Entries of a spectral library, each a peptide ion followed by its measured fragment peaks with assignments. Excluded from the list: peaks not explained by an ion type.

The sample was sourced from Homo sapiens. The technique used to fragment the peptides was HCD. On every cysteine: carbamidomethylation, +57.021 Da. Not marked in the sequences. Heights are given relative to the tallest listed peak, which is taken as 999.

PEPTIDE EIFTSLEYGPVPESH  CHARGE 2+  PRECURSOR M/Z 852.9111
    102.055   73 a(1)
    110.072   177 H immonium
    120.081   486 F immonium
    136.076   190 Y immonium
    155.081   43 int. GP
    156.077   181 y(1)
    169.133   67 int. PV-CO
    173.128   59 int. SL-CO
    197.128   112 int. PV
    201.123   118 int. SL
    215.139   381 a(2)
    221.128   77 int. FT-CO
    225.098   91 y(2)-H2O
    225.123   51 b(2)-H2O
    227.102   61 int. PE
    231.113   57 int. FT-H2O
    243.109   316 y(2)
    243.134   244 b(2)
    249.123   84 int. FT
    261.160   45 int. IF
    312.156   52 int. SLE-H2O
    314.135   74 int. PES
    318.145   62 int. YGP
    330.165   56 int. SLE
    372.193   65 b(3)-H2O
    390.201   57 b(3)
    451.194   86 y(4)-H2O
    469.204   999 y(4)
    473.240   84 b(4)-H2O
    560.272   82 b(5)-H2O
    665.324   122 y(6)
    722.346   263 y(7)
    885.409   216 y(8)
    996.439   50 y(9)-H2O
    1014.450   102 y(9)
    1127.535   56 y(10)
    1214.565   90 y(11)
Reliability: 99%

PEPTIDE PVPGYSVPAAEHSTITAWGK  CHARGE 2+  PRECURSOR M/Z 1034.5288
    110.072   71 H immonium
    129.102   118 y(1)-H2O
    136.075   195 Y immonium
    147.112   64 y(1)
    155.081   312 int. PG
    159.091   84 W immonium
    169.097   46 int. PA
    169.133   413 a(2)
    197.128   226 b(2)
    204.134   177 y(2)
    318.144   406 int. PGY
    351.202   48 b(4)
    390.213   249 y(3)
    405.176   359 int. PGYS
    461.249   128 y(4)
    504.245   269 int. PGYSV
    514.265   54 b(5)
    562.297   149 y(5)
    583.288   64 b(6)-H2O
    601.297   104 b(6)
    682.352   51 b(7)-H2O
    684.849   167 y(13)²⁺
    685.349   186 y(13)²⁺ M+1
    697.341   54 b(14)²⁺
    863.467   99 y(8)
    927.452   67 y(18)-H2O²⁺
    936.466   460 y(18)²⁺
    1000.509   100 y(9)
    1129.558   60 y(10)
    1200.592   53 y(11)
    1350.674   59 y(13)-H2O
    1351.670   68 y(13)-NH3
    1368.687   999 y(13)
    1554.774   57 y(15)
    1555.771   66 y(15) M+1
Reliability: 99%